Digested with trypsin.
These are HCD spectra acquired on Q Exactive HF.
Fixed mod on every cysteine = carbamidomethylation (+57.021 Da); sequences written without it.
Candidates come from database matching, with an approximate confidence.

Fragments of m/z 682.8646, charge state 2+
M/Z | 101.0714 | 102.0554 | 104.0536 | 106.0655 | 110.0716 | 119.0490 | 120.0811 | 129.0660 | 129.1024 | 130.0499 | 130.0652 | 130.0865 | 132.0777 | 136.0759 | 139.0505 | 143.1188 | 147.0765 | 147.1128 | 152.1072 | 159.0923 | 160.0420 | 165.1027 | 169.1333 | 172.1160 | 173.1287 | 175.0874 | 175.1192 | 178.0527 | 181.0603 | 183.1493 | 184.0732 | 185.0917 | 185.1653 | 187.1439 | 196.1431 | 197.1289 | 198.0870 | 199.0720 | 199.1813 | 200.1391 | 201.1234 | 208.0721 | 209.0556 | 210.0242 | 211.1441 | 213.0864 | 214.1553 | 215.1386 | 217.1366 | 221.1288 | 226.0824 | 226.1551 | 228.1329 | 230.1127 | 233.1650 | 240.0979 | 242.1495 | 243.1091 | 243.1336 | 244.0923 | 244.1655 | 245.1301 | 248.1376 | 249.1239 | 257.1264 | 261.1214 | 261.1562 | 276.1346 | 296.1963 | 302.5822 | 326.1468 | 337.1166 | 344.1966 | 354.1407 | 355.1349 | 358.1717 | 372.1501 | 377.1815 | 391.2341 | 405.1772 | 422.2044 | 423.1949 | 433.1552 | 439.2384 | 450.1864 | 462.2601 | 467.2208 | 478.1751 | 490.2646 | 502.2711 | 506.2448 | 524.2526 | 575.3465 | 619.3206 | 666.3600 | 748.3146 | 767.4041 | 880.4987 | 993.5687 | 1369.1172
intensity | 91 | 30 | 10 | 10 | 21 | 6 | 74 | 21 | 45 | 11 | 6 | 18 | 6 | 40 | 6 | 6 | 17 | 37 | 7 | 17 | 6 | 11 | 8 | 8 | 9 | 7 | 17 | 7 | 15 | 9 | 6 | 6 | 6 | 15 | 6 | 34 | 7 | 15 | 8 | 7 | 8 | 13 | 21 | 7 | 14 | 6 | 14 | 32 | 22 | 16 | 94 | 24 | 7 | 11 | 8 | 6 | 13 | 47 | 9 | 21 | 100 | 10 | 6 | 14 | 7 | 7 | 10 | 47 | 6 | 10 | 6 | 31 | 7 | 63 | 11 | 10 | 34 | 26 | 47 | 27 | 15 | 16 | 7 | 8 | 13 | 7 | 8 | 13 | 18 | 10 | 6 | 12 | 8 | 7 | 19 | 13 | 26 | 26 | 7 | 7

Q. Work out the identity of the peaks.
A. 244.1655 [y2]; 226.0824 [b2-H2O]; 101.0714 [imm Q]; 120.0811 [imm F]; 354.1407 [b3-H2O]; 391.2341 [y3]; 129.1024 [y1-H2O]; 147.1128 [y1]; 372.1501 [b3]; 102.0554 [a1]; 767.4041 [y6]; 377.1815 [internal TFQ]; 880.4987 [y7]; 226.1551 [y2-H2O]; 244.0923 [b2]; 666.3600 [y5]; 130.0865 [y1-NH3]; 490.2646 [internal LTFQ]; 524.2526 [internal TFQF]; 502.2711 [y4-NH3]; 467.2208 [b4-H2O]; 993.5687 [y8]

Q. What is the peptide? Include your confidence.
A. ENQILTFQFPK
ID confidence: 99%

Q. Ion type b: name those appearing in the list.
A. b2 and b3.